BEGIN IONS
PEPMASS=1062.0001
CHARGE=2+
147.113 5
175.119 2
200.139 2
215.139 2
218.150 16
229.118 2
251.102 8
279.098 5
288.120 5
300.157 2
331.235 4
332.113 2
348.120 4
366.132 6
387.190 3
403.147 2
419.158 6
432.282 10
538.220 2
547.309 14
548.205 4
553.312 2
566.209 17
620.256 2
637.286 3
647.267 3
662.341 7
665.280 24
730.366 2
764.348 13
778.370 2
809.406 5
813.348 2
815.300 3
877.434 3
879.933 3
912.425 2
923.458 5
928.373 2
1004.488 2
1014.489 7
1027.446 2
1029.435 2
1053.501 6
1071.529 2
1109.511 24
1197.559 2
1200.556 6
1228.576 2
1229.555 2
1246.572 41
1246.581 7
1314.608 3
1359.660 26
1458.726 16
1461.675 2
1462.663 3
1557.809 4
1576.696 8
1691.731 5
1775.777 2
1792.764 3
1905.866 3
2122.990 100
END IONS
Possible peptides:
  DYSAEVVLHGENFN(deam)DTIAK, probability 99%
Modifications: deamidation on N14
Elemental formula: C93H139N23O34
Theoretical neutral mass: 2121.9855 Da
Error: +0.1 ppm
Intensity explained: 91%
Bonds covered: 17 of 18
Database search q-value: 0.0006
Precursor neutral mass: 2121.986 Da
Fragment assignments: 2122.99 [parent], 1246.57 [y11], 1359.66 [y12], 665.28 [b6], 1109.51 [y10], 566.21 [b5], 218.15 [y2], 1458.73 [y13], 547.31 [y5], 764.35 [b7], 432.28 [y4], 251.10 [a2], 1576.70 [b14], 1014.49 [b9], 662.34 [y6], 1053.50 [parent-17(2+)], 1200.56 [b11], 419.16 [b4-18], 366.13 [b3], 147.11 [y1], 923.46 [y8], 809.41 [y7], 288.12 [internal SAE], 1691.73 [b15], 279.10 [b2], 1557.81 [y14], 331.24 [y3], 548.21 [b5-18], 348.12 [b3-18], 387.19 [internal SAEV], 1314.61 [b12], 637.29 [a6], 1905.87 [b17], 877.43 [b8], 1792.76 [b16], 647.27 [b6-18], 200.14 [y2-18], 300.16 [internal AEV], 229.12 [internal EV], 1004.49 [y18(2+)], 1071.53 [b10], 1461.68 [b13], 215.14 [internal TI], 1228.58 [y11-18], 1229.56 [y11-17]

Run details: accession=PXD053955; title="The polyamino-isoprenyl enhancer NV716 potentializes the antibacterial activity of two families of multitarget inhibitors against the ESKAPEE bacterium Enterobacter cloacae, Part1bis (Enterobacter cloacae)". Taxonomy: Enterobacter cloacae. Experimental condition: strain: ATCC 23355; material: cell lysate; extract: streptavidin enrichment of click-labelled proteins. The digesting enzyme was trypsin. Recorded on Q Exactive Plus. Charge deconvolution was applied to those fragments whose charge was readable.